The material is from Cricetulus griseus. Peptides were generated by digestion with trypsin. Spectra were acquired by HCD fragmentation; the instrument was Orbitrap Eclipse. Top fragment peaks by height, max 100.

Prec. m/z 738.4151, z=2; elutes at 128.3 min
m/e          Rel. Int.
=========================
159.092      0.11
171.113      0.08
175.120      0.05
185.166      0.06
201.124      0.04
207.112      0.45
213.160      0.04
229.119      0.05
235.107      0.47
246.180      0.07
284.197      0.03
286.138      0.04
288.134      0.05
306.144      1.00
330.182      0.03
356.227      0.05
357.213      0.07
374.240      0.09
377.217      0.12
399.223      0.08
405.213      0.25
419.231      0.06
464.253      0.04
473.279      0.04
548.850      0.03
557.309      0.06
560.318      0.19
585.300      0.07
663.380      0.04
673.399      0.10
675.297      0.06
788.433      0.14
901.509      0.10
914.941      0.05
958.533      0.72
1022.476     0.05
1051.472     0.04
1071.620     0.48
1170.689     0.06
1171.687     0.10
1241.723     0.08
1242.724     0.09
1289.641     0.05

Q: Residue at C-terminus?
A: K = lysine.

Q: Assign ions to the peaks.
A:
246.18 y2 +VK
374.24 y3 +Q
560.32 y4 +W
673.40 y5 +L
788.43 y6 +D
901.51 y7 +L
958.53 y8 +G
1071.62 y9 +L
1170.69 y10 +V
1241.72 y11 +A
235.11 b2 +SF
306.14 b3 +A
405.21 b4 +V
356.23 y3-H2O
357.21 y3-NH3
288.13 b3-H2O
557.31 b6-H2O
207.11 a2
377.22 a4
171.11 internal AV
185.17 internal VL-CO
201.12 internal LD-CO
213.16 internal VL
229.12 internal LD
284.20 internal AVL
286.14 internal GLD
399.22 internal LGLD
159.09 immonium W
1242.72 y11 isotope

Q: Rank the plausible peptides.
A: SFAVLGLDLWQVK
Probability: 0.99
Close rivals: none close

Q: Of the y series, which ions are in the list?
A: y2, y3, y4, y5, y6, y7, y8, y9, y10 and y11.

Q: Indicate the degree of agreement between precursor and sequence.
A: The computed m/z is 738.4165; the error is therefore -1.9 ppm.